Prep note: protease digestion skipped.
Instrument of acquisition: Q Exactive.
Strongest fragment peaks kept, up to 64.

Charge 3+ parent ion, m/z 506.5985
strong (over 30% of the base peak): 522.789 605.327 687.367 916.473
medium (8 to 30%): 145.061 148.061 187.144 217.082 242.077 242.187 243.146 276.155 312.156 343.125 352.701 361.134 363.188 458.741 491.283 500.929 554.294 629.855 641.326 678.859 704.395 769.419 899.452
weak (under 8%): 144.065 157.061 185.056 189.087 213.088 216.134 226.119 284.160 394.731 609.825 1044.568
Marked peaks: 145.061 [b2], 148.061 [y1], 189.087 [int(DT-CO)], 213.088 [int(PD)], 216.134 [int(KS)], 217.082 [int(DT)], 242.077 [b3-H2O], 242.187 [int(IK)], 243.146 [int(NK)], 276.155 [y2], 312.156 [int(PDV)], 343.125 [b4-H2O], 352.701 [y6++], 361.134 [b4], 363.188 [y3], 458.741 [y8++], 491.283 [y4], 522.789 [y9++], 554.294 [int(PDVNK)], 605.327 [y5], 629.855 [y11++], 641.326 [int(PDVNKS)], 678.859 [y12-NH3++], 687.367 [y12++], 704.395 [y6], 899.452 [y8-NH3], 916.473 [y8], 1044.568 [y9]
Proposed peptides:
1. GSDTIKPDVNKSKE: 99%
Mods: none | Monoisotopic mass: 1516.7733 Da | Backbone bonds with an ion: 11 of 13 | Species: Mus musculus